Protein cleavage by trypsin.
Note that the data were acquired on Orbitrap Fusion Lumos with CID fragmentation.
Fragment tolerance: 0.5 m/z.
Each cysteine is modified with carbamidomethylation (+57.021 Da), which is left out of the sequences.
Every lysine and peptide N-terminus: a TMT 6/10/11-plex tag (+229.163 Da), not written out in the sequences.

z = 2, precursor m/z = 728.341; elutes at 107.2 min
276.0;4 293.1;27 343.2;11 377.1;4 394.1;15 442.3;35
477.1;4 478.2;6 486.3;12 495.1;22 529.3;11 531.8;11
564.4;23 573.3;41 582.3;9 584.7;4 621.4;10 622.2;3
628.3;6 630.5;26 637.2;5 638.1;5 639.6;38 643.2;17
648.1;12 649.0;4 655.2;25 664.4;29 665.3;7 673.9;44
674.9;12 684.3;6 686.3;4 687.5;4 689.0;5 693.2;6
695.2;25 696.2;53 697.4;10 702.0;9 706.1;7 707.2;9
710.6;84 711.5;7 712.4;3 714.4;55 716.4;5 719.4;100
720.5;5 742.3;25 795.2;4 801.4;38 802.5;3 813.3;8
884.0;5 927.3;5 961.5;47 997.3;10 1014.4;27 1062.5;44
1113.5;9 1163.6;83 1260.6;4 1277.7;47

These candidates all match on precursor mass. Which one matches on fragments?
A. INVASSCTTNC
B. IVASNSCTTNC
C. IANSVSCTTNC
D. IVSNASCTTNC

Choice D (IVSNASCTTNC). Matched b and y ions stand at 13 for A, 15 for B, 13 for C and 19 for D.

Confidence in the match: confident
Annotated peaks:
m/z 276.0: y(2)-NH3+
m/z 293.1: y(2)+
m/z 343.2: b(1)+
m/z 377.1: y(3)-NH3+
m/z 394.1: y(3)+
m/z 442.3: b(2)+
m/z 477.1: y(4)-H2O+
m/z 478.2: y(4)-NH3+
m/z 495.1: y(4)+
m/z 529.3: b(3)+
m/z 637.2: y(5)-H2O+
m/z 655.2: y(5)+
m/z 714.4: b(5)+
m/z 719.4: prec-H2O++
m/z 742.3: y(6)+
m/z 795.2: y(7)-H2O+
m/z 801.4: b(6)+
m/z 802.5: b(6)+ isotope
m/z 813.3: y(7)+
m/z 927.3: y(8)+
m/z 961.5: b(7)+
m/z 997.3: y(9)-NH3+
m/z 1014.4: y(9)+
m/z 1062.5: b(8)+
m/z 1113.5: y(10)+
m/z 1163.6: b(9)+
m/z 1260.6: b(10)-NH3+
m/z 1277.7: b(10)+